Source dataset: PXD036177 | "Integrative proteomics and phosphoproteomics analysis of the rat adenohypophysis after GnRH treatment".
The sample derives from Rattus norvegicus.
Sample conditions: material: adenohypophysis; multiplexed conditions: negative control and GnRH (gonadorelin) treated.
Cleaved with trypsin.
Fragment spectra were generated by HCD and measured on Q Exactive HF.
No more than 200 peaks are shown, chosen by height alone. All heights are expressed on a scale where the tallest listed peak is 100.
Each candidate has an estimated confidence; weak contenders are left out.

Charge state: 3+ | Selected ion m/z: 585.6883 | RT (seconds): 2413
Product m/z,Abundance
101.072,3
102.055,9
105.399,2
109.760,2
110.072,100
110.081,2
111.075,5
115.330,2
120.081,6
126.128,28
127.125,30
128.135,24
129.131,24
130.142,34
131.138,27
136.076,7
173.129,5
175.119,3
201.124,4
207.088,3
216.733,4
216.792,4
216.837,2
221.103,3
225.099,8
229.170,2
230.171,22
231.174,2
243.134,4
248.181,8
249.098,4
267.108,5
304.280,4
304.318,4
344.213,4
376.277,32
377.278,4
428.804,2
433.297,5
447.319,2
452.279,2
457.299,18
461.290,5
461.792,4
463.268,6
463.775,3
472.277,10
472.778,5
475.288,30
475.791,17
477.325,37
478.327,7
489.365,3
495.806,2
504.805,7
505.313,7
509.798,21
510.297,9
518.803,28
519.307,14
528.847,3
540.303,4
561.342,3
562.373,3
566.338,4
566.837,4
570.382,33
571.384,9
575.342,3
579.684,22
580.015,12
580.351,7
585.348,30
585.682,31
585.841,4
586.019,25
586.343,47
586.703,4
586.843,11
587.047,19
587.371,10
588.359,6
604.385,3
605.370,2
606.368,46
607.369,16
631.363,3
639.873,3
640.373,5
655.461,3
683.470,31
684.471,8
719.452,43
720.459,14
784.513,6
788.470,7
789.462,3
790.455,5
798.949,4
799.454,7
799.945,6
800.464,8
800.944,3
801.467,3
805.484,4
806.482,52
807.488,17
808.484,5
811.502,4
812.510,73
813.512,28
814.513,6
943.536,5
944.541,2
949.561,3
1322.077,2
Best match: (tmt)-NLLLEHSLETK(tmt)
Confidence in the match: firm
Modifications: a TMT 6/10/11-plex tag on the N-terminus and a TMT 6/10/11-plex tag on K11
Elemental formula: C73[13C]8H137N17[15N]2O23
Calculated mass: 1754.0344 Da
Matched intensity: 75%
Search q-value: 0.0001
From protein: Vacuolar protein sorting-associated protein 37A (Vps37a, A6JPV3)
Location: 284-294
Protein's organism: Rattus norvegicus
Precursor neutral mass: 1754.043 Da
Identified fragments: 102.06 = imm(E), 110.07 = imm(H), 111.08 = imm(H) M+1, 126.13 = reporter ion, 127.13 = reporter ion, 128.14 = reporter ion, 129.13 = reporter ion, 130.14 = reporter ion, 131.14 = reporter ion, 173.13 = SL-CO internal, 201.12 = SL internal, 207.09 = HS-H2O internal, 225.10 = HS internal, 230.17 = intact tag, 231.17 = intact tag M+1, 243.13 = LE internal, 249.10 = EH-H2O internal, 267.11 = EH internal, 344.21 = b1, 376.28 = y1, 377.28 = y1 M+1, 457.30 = b2, 463.27 = y6-H2O++, 472.28 = y6++, 472.78 = y6++ M+1, 475.29 = b6++, 475.79 = b6++ M+1, 477.33 = y2, 478.33 = y2 M+1, 509.80 = b7-H2O++, 510.30 = b7-H2O++ M+1, 518.80 = b7++, 519.31 = b7++ M+1, 566.34 = b8-H2O++, 566.84 = b8-H2O++ M+1, 570.38 = b3, 571.38 = b3 M+1, 575.34 = b8++, 579.68 = prec-H2O+++, 580.02 = prec-H2O+++ M+1, 580.35 = prec-H2O+++ M+2, 588.36 = y3-H2O, 606.37 = y3, 607.37 = y3 M+1, 631.36 = b9-NH3++, 639.87 = b9++, 683.47 = b4, 684.47 = b4 M+1, 719.45 = y4, 720.46 = y4 M+1, 784.51 = a5, 788.47 = y5-H2O, 789.46 = y5-NH3, 806.48 = y5, 807.49 = y5 M+1, 808.48 = y5 M+2, 812.51 = b5, 813.51 = b5 M+1, 814.51 = b5 M+2, 943.54 = y6, 944.54 = y6 M+1, 949.56 = b6